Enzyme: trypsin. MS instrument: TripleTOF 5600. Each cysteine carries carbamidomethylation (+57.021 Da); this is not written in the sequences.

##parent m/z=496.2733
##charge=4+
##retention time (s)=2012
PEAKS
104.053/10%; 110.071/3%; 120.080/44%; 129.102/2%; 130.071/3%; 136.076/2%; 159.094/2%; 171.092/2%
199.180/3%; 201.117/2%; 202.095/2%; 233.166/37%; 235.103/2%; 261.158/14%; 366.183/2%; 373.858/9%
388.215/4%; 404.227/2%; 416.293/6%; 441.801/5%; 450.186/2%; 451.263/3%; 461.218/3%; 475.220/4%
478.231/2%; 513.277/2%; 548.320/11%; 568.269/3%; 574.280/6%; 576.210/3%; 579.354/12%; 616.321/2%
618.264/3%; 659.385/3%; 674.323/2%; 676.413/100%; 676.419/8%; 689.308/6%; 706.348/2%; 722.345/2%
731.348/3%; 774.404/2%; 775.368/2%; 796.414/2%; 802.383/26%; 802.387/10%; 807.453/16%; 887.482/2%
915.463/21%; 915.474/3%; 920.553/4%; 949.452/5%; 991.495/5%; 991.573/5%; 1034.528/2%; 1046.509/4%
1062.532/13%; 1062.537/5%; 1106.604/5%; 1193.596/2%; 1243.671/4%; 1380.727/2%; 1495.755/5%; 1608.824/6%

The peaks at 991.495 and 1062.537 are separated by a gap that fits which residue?
Peak-to-peak difference 71.042; matches alanine (A), residue mass 71.037.

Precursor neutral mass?
From (m/z − 1.00728) × 4 we get 1981.064 Da.

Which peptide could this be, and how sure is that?
LFILDHHDALMPYLRK
Probability correct: 99%
Also possible: n/a

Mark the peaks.
104.053 immonium M, 110.071 immonium H, 120.080 immonium F, 129.102 y1-H2O, 136.076 immonium Y, 233.166 a2, 261.158 b2, 404.227 y6²⁺, 416.293 y3, 579.354 y4, 659.385 y5-NH3, 676.413 y5, 796.414 y13-NH3²⁺, 807.453 y6, 920.553 y7, 991.495 b8, 991.573 y8, 1062.537 b9, 1106.604 y9, 1243.671 y10, 1380.727 y11, 1495.755 y12, 1608.824 y13